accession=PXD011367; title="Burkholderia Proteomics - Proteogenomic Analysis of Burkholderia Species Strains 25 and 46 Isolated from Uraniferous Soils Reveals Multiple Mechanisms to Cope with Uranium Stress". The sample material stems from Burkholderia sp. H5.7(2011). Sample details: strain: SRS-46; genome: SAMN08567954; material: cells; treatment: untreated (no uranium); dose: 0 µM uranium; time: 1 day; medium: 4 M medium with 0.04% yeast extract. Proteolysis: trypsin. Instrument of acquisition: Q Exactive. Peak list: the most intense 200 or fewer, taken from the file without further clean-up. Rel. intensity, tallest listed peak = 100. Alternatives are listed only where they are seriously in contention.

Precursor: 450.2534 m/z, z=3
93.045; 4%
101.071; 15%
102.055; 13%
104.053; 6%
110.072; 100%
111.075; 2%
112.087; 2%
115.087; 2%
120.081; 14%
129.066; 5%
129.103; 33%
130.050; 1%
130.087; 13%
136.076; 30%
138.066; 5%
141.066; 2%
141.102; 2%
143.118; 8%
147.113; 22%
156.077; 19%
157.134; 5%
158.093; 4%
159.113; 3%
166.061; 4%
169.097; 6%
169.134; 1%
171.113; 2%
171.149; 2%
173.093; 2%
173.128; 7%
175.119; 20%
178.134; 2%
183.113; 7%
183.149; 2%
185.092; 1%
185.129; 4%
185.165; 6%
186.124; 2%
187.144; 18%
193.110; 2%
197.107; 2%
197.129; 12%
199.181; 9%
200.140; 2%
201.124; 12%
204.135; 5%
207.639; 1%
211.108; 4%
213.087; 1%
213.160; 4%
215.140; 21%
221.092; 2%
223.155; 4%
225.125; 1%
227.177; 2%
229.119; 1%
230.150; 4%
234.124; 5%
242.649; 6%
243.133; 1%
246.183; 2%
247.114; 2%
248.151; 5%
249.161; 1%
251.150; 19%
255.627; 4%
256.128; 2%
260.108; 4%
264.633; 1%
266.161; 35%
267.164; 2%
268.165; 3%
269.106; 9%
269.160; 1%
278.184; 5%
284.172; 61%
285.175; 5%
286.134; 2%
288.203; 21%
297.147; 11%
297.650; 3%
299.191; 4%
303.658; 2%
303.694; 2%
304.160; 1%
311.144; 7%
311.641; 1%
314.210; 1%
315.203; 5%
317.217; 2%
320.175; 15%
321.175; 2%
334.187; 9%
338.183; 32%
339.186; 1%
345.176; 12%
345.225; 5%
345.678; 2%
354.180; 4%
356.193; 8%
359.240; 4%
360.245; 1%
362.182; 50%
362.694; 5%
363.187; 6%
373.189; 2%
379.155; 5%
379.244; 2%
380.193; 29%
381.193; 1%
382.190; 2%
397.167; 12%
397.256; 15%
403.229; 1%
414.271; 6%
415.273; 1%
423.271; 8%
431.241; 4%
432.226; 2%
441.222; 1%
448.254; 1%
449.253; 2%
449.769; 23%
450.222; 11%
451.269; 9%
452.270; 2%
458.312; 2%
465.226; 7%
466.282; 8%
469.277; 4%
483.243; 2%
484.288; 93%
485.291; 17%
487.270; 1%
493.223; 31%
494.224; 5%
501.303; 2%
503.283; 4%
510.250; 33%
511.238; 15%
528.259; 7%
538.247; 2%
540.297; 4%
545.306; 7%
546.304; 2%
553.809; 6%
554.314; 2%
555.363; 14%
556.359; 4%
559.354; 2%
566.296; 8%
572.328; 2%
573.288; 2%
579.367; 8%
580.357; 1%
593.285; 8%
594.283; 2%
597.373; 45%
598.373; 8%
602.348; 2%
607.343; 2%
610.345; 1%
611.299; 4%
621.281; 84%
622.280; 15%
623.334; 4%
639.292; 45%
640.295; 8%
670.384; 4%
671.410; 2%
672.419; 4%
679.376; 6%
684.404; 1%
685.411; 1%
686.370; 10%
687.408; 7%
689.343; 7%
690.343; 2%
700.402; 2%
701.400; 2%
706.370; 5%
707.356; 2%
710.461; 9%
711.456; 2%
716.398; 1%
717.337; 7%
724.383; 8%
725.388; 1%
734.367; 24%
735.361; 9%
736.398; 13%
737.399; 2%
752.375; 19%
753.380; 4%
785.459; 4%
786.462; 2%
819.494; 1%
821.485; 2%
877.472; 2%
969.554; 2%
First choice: ELHMQLLSLHK (99%)
Modified residues: none
Theoretical neutral mass: 1347.7333 Da
Observed mass: 1347.738 Da
Order not fixed by the main ion series: E1-L2
Peaks accounted for:
101.07  imm Q
102.06  a1
104.05  imm M
110.07  imm H
111.08  imm H+i
129.10  y1-H2O
130.09  y1-NH3
147.11  y1
173.13  int LS-CO
183.11  int LS-H2O
199.18  int LL-CO
201.12  int LS
215.14  a2
223.16  int LH-CO
225.13  b2-H2O
227.18  int LL
242.65  y4^2
243.13  b2
247.11  b4-H2O^2
251.15  int LH
260.11  int MQ
266.16  y2-H2O
267.16  y2-H2O+i
269.11  int HM
284.17  y2
285.18  y2+i
299.19  y5^2
311.14  b5-H2O^2
314.21  int LLS
320.18  int SLH-H2O
321.18  int SLH-H2O+i
338.18  int SLH
339.19  int SLH+i
362.18  b3-H2O
363.19  b3-H2O+i
373.19  int MQL
379.24  y3-H2O
380.19  b3
381.19  b3+i
382.19  int LHM
397.17  int HMQ
397.26  y3
451.27  int LSLH
452.27  int LSLH+i
466.28  y4-H2O
483.24  a4
484.29  y4
485.29  y4+i
493.22  b4-H2O
494.22  b4-H2O+i
510.25  int LHMQ
511.24  b4
553.81  y9^2
554.31  y9^2+i
579.37  y5-H2O
597.37  y5
598.37  y5+i
611.30  a5
621.28  b5-H2O
622.28  b5-H2O+i
639.29  b5
640.30  b5+i
710.46  y6
724.38  a6
725.39  a6+i
734.37  b6-H2O
752.38  b6
753.38  b6+i
821.49  y7-NH3
969.55  y8